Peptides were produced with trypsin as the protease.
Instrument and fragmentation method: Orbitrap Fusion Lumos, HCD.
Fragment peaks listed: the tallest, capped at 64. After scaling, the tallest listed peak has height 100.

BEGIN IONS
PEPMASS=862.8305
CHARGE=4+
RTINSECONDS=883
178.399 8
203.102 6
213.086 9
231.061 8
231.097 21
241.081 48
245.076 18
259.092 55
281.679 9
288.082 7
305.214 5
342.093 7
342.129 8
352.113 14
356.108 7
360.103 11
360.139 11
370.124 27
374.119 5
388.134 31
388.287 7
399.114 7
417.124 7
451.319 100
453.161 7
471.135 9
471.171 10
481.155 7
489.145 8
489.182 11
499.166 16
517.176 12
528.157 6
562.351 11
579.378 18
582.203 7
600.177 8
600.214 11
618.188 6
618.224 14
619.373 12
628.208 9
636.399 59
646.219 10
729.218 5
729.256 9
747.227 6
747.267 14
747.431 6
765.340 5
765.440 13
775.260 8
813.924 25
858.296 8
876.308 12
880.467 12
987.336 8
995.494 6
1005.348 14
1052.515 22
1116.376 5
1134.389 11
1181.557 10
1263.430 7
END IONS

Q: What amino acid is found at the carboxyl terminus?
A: Lysine, K.

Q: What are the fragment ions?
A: 203.102 (a2+), 213.086 (b2-H2O+), 231.061 (internal-DD), 231.097 (b2+), 241.081 (internal-EE-H2O), 245.076 (internal-ED), 259.092 (internal-EE), 281.679 (y2-NH3++), 288.082 (internal-GDD), 305.214 (cleaved tag), 342.093 (internal-EDD-H2O), 342.129 (b3-H2O+), 356.108 (internal-EED-H2O), 360.103 (internal-EDD), 360.139 (b3+), 370.124 (internal-EEE-H2O), 374.119 (internal-EED), 388.134 (internal-EEE), 417.124 (internal-EGDD), 451.319 (y1+), 471.171 (b4-H2O+), 489.145 (internal-EEDD), 489.182 (b4+), 517.176 (internal-EEEE), 562.351 (y2-NH3+), 579.378 (y2+), 600.214 (b5-H2O+), 618.224 (b5+), 619.373 (y3-NH3+), 636.399 (y3+), 729.256 (b6-H2O+), 747.267 (b6+), 747.431 (y4-H2O+), 765.440 (y4+), 858.296 (b7-H2O+), 876.308 (b7+), 880.467 (y5+), 987.336 (b8-H2O+), 995.494 (y6+), 1005.348 (b8+), 1052.515 (y7+), 1116.376 (b9-H2O+), 1134.389 (b9+), 1181.557 (y8+), 1263.430 (b10+)

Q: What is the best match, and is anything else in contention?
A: {"TEEEEEEEEEEEEDDEEEEGDDEGQK[+304.2071]": 0.99}